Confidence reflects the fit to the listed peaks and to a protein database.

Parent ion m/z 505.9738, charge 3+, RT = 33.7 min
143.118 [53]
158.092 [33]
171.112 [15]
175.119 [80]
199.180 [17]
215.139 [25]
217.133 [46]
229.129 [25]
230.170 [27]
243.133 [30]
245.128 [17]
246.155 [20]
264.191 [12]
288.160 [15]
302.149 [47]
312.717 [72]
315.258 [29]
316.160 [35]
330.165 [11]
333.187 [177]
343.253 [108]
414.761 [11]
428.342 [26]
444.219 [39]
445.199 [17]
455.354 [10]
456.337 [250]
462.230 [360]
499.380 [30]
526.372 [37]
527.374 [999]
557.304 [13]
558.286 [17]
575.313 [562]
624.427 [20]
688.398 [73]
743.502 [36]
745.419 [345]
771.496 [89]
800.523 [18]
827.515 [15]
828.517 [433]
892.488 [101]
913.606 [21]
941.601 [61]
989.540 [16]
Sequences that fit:
* [TMT6plex]-LIAPFGILESAR - high
Modifications: a TMT 6/10/11-plex tag on the N-terminus; Chemical formula: C68[13C]4H119N16[15N]O18; Calculated mass: 1514.9024 Da; Precursor error: -1.8 ppm; Share of listed intensity explained: 96%; Bonds covered: 11 of 11; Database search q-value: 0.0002; Source protein: Acetolactate synthase small subunit-like protein (CTHT_0008710, G0S046); Location: 279-290; Neutral mass: 1514.900 Da; Residues the ladder does not order: none
Peak annotations:
143.118 [53] internal GI-CO
158.092 [33] y1-NH3
171.112 [15] internal GI
175.119 [80] y1
199.180 [17] ?
215.139 [25] internal LE-CO
217.133 [46] internal PF-CO
229.129 [25] y2-NH3
230.170 [27] tag ion
243.133 [30] internal LE
245.128 [17] internal PF
246.155 [20] y2
264.191 [12] ?
288.160 [15] y5^2
302.149 [47] internal PFG
312.717 [72] ?
315.258 [29] a1
316.160 [35] y3-NH3
330.165 [11] internal LES
333.187 [177] y3
343.253 [108] b1
414.761 [11] ?
428.342 [26] a2
444.219 [39] y4-H2O
445.199 [17] y4-NH3
455.354 [10] ?
456.337 [250] b2
462.230 [360] y4
499.380 [30] a3
526.372 [37] ?
527.374 [999] b3
557.304 [13] y5-H2O
558.286 [17] y5-NH3
575.313 [562] y5
624.427 [20] b4
688.398 [73] y6
743.502 [36] a5
745.419 [345] y7
771.496 [89] b5
800.523 [18] a6
827.515 [15] ?
828.517 [433] b6
892.488 [101] y8
913.606 [21] a7
941.601 [61] b7
989.540 [16] y9

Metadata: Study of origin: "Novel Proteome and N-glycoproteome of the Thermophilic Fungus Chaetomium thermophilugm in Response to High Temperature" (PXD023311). Taxon: Thermochaetoides thermophila. Sample conditions: strain: CGMCC 3.17990; material: mycelium; medium: CCM medium; time: 3 days growth; temperature: 30, 50 and 55 °C mixed in one TMT set; fraction: 10. Digestion: trypsin. The spectra come from Q Exactive Plus, and fragmentation was by HCD.